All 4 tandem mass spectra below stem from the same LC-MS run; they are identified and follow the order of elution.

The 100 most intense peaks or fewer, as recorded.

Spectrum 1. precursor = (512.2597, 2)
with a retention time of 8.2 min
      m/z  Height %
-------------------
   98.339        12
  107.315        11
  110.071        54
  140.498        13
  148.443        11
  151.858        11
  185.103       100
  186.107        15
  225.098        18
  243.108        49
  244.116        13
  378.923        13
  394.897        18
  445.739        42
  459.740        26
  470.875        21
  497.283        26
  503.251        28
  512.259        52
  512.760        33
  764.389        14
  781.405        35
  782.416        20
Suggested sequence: RKPDFHHS - probable
Modified residues: none
Theoretical neutral mass: 1022.5046 Da
Precursor error: +0.2 ppm
Source protein: Enoyl-CoA hydratase (BATR1942_02825, A0ABN3ZBH4)
Neutral mass: 1022.505 Da
Fragment matches: 243.108 y2, 497.283 b4, 781.405 b6, 459.740 b7(2+), 225.098 y2-H2O, 764.389 b6-NH3, 503.251 precursor-H2O(2+), 512.259 precursor(2+), 110.071 immonium H, 512.760 precursor(2+) iso1

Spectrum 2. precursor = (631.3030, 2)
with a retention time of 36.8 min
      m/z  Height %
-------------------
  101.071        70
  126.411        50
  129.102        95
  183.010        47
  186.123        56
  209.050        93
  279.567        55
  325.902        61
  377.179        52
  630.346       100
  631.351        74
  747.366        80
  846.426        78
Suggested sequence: ASQEVQEISDR - probable
Modified residues: none
Theoretical neutral mass: 1260.5946 Da
Precursor error: -2.5 ppm
Source protein: Carbohydrate ABC transporter (ATP-binding protein) (BATR1942_13625, A0ABN3ZH58)
Neutral mass: 1260.591 Da
Fragment matches: 377.179 y3, 747.366 y6, 846.426 y7, 101.071 immonium Q

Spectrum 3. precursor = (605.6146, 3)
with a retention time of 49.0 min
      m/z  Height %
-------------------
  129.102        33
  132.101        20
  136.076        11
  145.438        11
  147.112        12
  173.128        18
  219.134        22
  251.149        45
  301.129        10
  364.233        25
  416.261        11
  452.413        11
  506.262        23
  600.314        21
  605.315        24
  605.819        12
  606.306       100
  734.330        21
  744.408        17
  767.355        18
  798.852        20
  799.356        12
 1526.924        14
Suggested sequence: LHLEM[+15.9949]NANRQEDESI - probable
Modified residues: oxidation on M5
Theoretical neutral mass: 1813.8265 Da
Precursor error: -2.5 ppm
Source protein: Protein-arginine kinase (mcsB, A0ABM5M3K4)
Neutral mass: 1813.822 Da
Fragment matches: 132.101 y1, 219.134 y2, 251.149 b2, 364.233 b3, 734.330 b12(2+), 798.852 b13(2+), 799.356 b13(2+) iso1

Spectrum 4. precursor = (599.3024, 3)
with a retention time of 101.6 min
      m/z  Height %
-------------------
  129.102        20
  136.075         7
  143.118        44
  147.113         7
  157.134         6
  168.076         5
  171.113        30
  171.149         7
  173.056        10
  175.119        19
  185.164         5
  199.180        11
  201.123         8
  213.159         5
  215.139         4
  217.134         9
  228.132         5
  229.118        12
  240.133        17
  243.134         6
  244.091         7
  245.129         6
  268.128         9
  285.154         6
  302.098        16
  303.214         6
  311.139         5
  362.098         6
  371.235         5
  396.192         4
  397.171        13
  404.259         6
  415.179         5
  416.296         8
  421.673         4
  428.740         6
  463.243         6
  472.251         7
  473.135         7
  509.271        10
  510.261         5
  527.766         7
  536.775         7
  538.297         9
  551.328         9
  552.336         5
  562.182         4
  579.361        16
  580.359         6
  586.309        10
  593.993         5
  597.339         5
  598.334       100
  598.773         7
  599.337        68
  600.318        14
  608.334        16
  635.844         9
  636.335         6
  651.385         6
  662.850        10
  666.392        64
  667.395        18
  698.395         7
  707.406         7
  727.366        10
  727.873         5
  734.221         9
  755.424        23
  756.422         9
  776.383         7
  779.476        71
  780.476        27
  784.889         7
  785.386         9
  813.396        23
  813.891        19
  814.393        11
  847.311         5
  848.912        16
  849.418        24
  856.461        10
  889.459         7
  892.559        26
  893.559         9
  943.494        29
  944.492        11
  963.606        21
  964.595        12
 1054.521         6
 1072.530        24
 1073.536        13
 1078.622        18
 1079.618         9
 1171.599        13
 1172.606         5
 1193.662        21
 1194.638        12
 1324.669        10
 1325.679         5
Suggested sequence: VAGDEMDDAIISYIRK - secure
Modified residues: none
Theoretical neutral mass: 1794.8822 Da
Precursor error: +1.8 ppm
Source protein: Cell shape-determining protein MreB (mreB, A0ABN3ZG78)
Neutral mass: 1794.885 Da
Fragment matches: 147.113 y1, 303.214 y2, 416.296 y3, 579.361 y4, 666.392 y5, 779.476 y6, 892.559 y7, 963.606 y8, 1078.622 y9, 1193.662 y10, 662.850 y11(2+), 727.366 y12(2+), 784.889 y13(2+), 813.396 y14(2+), 848.912 y15(2+), 171.113 b2, 228.132 b3, 129.102 y1-H2O, 143.118 a2, 173.056 GD internal, 201.123 IS internal, 244.091 AGD internal, 302.098 GDE internal, 415.179 DDAI internal, 136.075 immonium Y, 580.359 y4 iso1, 667.395 y5 iso1, 727.873 y12(2+) iso1, 780.476 y6 iso1, 785.386 y13(2+) iso1, 813.891 y14(2+) iso1, 814.393 y14(2+) iso2, 849.418 y15(2+) iso1, 893.559 y7 iso1, 1079.618 y9 iso1
Likely interfering peptide: QGVEIVVESTGFFTKR [z=3] - 175.119 y1, 285.154 b3, 404.259 y3, 551.328 y4, 698.395 y5, 755.424 y6, 856.461 y7, 943.494 y8

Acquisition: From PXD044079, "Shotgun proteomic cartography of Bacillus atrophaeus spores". Organism of origin: Bacillus atrophaeus ATCC 9372. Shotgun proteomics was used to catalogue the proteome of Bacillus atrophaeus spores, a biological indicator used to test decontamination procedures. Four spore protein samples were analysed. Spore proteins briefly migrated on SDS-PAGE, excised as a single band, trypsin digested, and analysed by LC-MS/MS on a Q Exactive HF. Protease used: trypsin. Measured on Q Exactive HF.